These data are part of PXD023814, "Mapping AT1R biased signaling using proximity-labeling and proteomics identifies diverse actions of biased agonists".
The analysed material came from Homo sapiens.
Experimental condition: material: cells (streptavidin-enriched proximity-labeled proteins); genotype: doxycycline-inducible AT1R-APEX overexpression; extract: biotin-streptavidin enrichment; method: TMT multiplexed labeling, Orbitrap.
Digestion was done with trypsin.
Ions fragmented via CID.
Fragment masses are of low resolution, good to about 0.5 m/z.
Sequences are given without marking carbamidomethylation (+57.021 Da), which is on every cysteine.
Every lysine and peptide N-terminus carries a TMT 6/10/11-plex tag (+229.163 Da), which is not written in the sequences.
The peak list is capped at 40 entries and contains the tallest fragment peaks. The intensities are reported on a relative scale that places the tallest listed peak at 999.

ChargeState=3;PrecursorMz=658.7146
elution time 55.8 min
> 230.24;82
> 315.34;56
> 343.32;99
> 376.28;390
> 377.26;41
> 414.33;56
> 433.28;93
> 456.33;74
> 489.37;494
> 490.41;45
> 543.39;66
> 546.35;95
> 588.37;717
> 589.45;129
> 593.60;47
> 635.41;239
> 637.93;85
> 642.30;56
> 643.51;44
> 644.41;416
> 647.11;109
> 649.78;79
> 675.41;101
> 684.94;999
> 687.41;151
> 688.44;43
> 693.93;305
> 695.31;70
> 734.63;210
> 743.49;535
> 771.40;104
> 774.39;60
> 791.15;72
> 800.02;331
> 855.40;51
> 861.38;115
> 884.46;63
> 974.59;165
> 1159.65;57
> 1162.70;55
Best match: IAPALCCGNTVVIK
Estimated confidence: 0.99
Could also be: none
PTMs: only the fixed ones | Chemical formula: C81[13C]8H154N20[15N]2O23S2 | Share of listed intensity explained: 80% | Bond coverage: 8 of 13 | Species: Homo sapiens
Explained peaks:
> 230.24;82 (n/a)
> 315.34;56 (a1)
> 343.32;99 (b1)
> 376.28;390 (y1)
> 377.26;41 (y1 isotope)
> 414.33;56 (b2)
> 433.28;93 (n/a)
> 456.33;74 (n/a)
> 489.37;494 (y2)
> 490.41;45 (y2 isotope)
> 543.39;66 (n/a)
> 546.35;95 (n/a)
> 588.37;717 (y3)
> 589.45;129 (y3 isotope)
> 593.60;47 (n/a)
> 635.41;239 (b10-H2O 2+)
> 637.93;85 (n/a)
> 642.30;56 (n/a)
> 643.51;44 (n/a)
> 644.41;416 (b10 2+)
> 647.11;109 (n/a)
> 649.78;79 (n/a)
> 675.41;101 (n/a)
> 684.94;999 (b11-H2O 2+)
> 687.41;151 (y4)
> 688.44;43 (y4 isotope)
> 693.93;305 (b11 2+)
> 695.31;70 (b5)
> 734.63;210 (b12-H2O 2+)
> 743.49;535 (b12 2+)
> 771.40;104 (y5-NH3)
> 774.39;60 (n/a)
> 791.15;72 (b13-H2O 2+)
> 800.02;331 (b13 2+)
> 855.40;51 (b6)
> 861.38;115 (n/a)
> 884.46;63 (y6-H2O)
> 974.59;165 (n/a)
> 1159.65;57 (n/a)
> 1162.70;55 (n/a)